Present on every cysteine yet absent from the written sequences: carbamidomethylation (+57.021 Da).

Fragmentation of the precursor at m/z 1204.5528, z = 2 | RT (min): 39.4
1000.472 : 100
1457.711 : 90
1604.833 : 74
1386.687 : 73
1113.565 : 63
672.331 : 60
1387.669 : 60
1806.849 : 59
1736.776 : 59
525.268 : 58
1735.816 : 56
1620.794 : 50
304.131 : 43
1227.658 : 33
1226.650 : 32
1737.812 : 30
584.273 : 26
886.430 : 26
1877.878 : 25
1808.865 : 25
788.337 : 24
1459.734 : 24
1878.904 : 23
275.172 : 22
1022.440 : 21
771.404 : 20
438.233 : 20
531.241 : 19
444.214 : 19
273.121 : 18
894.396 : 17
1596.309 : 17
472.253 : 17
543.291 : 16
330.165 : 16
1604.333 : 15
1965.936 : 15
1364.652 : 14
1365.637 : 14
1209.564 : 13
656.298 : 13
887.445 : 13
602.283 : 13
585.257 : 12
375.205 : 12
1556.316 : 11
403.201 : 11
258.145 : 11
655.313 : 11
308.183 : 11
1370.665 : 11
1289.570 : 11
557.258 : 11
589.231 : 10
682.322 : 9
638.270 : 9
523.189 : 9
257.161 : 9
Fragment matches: y2 275.172, y3 438.233, y4 525.268, y5 672.331, y6 771.404, y7 886.430, y8 1000.472, y9 1113.565, y10 1226.650, y11 1386.687, y12 1457.711, y13 1620.794, y14 1735.816, y15 1806.849, y16 1877.878, b3 330.165, b4 444.214, b5 531.241, b6 602.283, b8 788.337, b10 1022.440, b16 1736.776, y2-18 257.161, y2-17 258.145, b6-18 584.273, b6-17 585.257, b7-18 655.313, b7-17 656.298, NSA internal 273.121, y10 M+1 1227.658
Ranked matches:
  SLENSAADYACLINDVFSYQK (prob. 99%)
Mods: only the fixed ones
Elemental formula: C105H158N26O37S
Explained intensity: 66%
Cleavages seen: 17 of 20
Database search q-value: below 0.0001

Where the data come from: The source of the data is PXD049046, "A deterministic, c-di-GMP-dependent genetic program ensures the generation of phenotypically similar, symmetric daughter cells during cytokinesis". The biological material was derived from Myxococcus xanthus. Sample details: material: cells; treatment: biotin 100 µM and cephalexin 35 µg/ml; time: 4 h; medium: 1% CTT liquid medium; extract: streptavidin enrichment of biotinylated proteins, on-bead tryptic digest. Digestion: trypsin. Run on Orbitrap Exploris 480, fragmented with HCD.